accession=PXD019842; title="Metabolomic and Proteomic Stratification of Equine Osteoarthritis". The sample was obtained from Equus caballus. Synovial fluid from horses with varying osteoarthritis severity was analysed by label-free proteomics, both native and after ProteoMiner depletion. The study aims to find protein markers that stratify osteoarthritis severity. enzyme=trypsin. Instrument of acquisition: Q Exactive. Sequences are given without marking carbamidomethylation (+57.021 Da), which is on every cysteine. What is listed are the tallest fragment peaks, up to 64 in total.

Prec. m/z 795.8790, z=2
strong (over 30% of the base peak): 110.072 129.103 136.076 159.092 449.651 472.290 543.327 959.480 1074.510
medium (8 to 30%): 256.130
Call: SSVGWDATEDAPISR
Est. probability: 0.90
Next best: nothing close
Modified residues: none; Calculated mass: 1589.7322 Da; Mass error: +7.1 ppm; Share of listed intensity explained: 62%; Cleavages seen: 4 of 14; Residues the ladder does not order: S1-W5, A7-D10, P12-R15
Interpreted peaks: 543.327 -> y5; 1074.510 -> y10; 159.092 -> imm W; 959.480 -> y9; 472.290 -> y4; 256.130 -> b3-H2O